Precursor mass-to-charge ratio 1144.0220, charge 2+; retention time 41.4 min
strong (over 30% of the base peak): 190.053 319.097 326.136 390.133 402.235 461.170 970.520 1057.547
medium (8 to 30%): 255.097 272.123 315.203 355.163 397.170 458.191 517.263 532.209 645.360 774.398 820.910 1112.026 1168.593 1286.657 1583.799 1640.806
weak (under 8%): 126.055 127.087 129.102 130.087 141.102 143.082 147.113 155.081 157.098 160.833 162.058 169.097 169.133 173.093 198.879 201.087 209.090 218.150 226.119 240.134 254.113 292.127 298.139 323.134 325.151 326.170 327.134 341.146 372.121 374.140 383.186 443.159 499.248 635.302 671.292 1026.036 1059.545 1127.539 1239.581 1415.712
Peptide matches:
  (ac)-M(ox)EAAADGPAETQSPVEKDSPAK 0.99
Formula: C94H151N25O39S
Bonds covered: 18 of 21
Measured neutral mass: 2286.029 Da
Matched peaks: 127.087 GP-28 internal, 129.102 y1-18, 130.087 y1-17, 141.102 PA-28 internal, 143.082 AA internal, 147.113 y1, 155.081 GP internal, 162.058 a1, 169.097 PA internal, 173.093 EA-28 internal, 190.053 b1, 201.087 EA internal, 218.150 y2, 226.119 GPA internal, 254.113 EAA-18 internal, 255.097 b2-64, 272.123 EAA internal, 298.139 PAE internal, 315.203 y3, 319.097 b2, 326.136 b3-64, 326.170 PVE internal, 341.146 ADGP internal, 355.163 GPAE internal, 372.121 b3-18, 390.133 b3, 397.170 b4-64, 402.235 y4, 443.159 b4-18, 461.170 b4, 499.248 y5-18, 517.263 y5, 532.209 b5, 645.360 y6, 774.398 y7, 820.910 y16^2+, 970.520 y9, 1057.547 y10, 1112.026 precursor-64^2+, 1168.593 y11-17, 1286.657 y12, 1415.712 y13, 1583.799 y15, 1640.806 y16

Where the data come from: The sample comes from Homo sapiens. Peptides were produced with trypsin as the protease. Frag. method: HCD.